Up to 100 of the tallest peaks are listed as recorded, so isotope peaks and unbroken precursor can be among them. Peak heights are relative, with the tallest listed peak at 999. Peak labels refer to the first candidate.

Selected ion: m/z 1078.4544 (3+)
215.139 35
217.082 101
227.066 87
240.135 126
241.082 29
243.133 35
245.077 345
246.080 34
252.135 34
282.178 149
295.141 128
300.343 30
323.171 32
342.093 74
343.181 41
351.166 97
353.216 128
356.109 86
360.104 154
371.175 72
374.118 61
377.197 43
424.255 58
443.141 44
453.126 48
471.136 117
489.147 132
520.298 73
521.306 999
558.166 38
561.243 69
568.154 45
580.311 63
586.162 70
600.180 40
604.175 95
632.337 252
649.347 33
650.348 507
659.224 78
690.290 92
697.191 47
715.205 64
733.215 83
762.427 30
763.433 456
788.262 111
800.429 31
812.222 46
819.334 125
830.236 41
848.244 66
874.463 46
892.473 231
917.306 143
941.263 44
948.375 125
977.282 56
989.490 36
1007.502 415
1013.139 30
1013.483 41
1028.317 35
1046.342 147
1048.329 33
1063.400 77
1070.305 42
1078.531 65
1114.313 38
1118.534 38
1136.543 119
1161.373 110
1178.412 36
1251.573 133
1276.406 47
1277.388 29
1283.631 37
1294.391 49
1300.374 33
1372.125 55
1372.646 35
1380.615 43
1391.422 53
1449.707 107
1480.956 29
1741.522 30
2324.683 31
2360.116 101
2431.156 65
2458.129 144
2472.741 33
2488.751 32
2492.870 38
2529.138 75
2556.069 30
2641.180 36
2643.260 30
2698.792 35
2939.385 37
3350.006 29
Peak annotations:
812.22  b5+
941.26  b6+ +E
1070.31  b7+ +E
1251.57  y21-NH3++
Candidates:
* Y(+79.97)Y(+79.97)PMPEEPFC(+57.02)TELNAEEQALKEKEK: 0.60

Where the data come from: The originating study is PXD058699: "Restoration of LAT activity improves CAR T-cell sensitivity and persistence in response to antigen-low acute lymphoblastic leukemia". The sample is from Homo sapiens. The protease here was trypsin. The experiment used Q Exactive HF-X as its mass spectrometer. Fragment m/z values are singly charged equivalents where a charge could be assigned, and as recorded otherwise.